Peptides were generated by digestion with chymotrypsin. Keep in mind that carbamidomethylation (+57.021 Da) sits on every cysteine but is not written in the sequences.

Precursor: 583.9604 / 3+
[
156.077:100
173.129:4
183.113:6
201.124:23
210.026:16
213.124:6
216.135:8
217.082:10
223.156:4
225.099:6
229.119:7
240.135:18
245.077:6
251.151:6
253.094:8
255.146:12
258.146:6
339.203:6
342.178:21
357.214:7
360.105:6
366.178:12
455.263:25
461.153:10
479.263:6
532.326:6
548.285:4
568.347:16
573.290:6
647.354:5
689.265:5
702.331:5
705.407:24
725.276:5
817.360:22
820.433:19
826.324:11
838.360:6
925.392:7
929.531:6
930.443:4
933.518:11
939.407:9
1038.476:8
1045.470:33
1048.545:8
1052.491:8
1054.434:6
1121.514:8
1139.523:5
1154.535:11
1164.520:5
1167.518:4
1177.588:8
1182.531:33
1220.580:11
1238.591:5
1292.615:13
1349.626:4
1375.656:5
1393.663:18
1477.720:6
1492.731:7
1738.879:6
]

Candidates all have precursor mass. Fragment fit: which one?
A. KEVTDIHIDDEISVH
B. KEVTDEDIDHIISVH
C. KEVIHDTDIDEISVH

B; KEVTDEDIDHIISVH. Totals of matched b and y ions: 11 for A, 21 for B and 8 for C.

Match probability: 0.99
Interpreted peaks: 156.077 [y1]; 255.146 [y2]; 342.178 [y3]; 455.263 [y4]; 568.347 [y5]; 705.407 [y6]; 820.433 [y7]; 933.518 [y8]; 1048.545 [y9]; 1177.588 [y10]; 1292.615 [y11]; 1393.663 [y12]; 1492.731 [y13]; 258.146 [b2]; 357.214 [b3]; 573.290 [b5]; 702.331 [b6]; 817.360 [b7]; 930.443 [b8]; 1045.470 [b9]; 1182.531 [b10]; 1375.656 [y12-H2O]; 240.135 [b2-H2O]; 339.203 [b3-H2O]; 1164.520 [b10-H2O]; 1477.720 [b13-H2O]; 1154.535 [a10]; 173.129 [int. VT-CO]; 183.113 [int. VT-H2O]; 201.124 [int. VT]; 217.082 [int. TD]; 223.156 [int. HI-CO]; 225.099 [int. DH-CO]; 229.119 [int. EV]; 245.077 [int. DE]; 251.151 [int. HI]; 253.094 [int. DH]; 360.105 [int. DED]; 366.178 [int. IDH]; 461.153 [int. TDED]; 479.263 [int. IDHI]